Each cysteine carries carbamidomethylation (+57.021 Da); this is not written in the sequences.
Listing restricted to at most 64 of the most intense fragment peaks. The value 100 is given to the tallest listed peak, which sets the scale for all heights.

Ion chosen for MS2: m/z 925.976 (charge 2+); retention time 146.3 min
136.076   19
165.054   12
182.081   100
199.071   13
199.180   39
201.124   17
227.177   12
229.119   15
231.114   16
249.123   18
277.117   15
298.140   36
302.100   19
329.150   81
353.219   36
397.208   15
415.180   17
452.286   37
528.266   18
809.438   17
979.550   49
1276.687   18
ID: LLDGEPLAAVVDTVEFY
Conf.: 90%
Modified residues: none
Intensity explained: 88%
Ion assignments:
  182.081 y1
  329.150 y2
  979.550 b10
  199.180 a2
  452.286 PLAAV internal
  353.219 PLAA internal
  302.100 DGE internal
  136.076 immonium Y
  528.266 b5
  1276.687 b13-18
  249.123 EF-28 internal
  809.438 b8
  201.124 TV internal
  415.180 LDGE internal
  229.119 LD internal
  277.117 EF internal
  397.208 GEPL internal
  227.177 b2

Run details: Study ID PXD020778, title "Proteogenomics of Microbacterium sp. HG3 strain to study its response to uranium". Organism(s): Microbacterium sp. Enzymatic digestion was performed using trypsin. Recorded on Q Exactive HF.